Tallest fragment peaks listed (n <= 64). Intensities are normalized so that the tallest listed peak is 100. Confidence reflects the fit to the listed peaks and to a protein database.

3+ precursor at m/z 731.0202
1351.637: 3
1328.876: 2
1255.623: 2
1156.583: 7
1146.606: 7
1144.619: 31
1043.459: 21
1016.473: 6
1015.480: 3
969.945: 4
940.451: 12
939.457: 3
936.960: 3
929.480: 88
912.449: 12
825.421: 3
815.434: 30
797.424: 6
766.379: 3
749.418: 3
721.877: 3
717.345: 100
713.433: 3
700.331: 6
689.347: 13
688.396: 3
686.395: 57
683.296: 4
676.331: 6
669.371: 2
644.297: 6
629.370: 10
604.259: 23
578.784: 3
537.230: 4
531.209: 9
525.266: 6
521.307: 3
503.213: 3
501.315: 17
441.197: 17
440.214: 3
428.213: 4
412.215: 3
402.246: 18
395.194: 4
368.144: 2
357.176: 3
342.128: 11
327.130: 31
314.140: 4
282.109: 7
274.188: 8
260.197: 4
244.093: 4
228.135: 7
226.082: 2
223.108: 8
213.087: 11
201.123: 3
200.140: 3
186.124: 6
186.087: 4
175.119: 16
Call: (ac)-M(ox)EEVYLPDNINEGQVQVR
How sure: 90%
Formula: C93H147N25O34S; Explained intensity: 44%; Source protein: Prostaglandin reductase 2 (PTGR2, Q8N8N7); Species: Homo sapiens; Measured neutral mass: 2190.039 Da
Matched peaks: y1 (175.119); y2 (274.188); PDN internal (327.130); INE internal (357.176); y3 (402.246); LPDN internal (440.214); y4 (501.315); y5 (629.370); y6-NH3 (669.371); y12-NH3^2 (676.331); PDNINE internal (683.296); y6 (686.395); y7-H2O (797.424); y7 (815.434); y8-NH3 (912.449); y8 (929.480)

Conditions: Organism of origin: Homo sapiens. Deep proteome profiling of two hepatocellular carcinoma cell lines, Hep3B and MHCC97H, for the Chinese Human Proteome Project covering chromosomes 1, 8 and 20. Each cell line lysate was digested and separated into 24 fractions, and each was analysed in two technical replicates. Spectra were acquired by HCD fragmentation.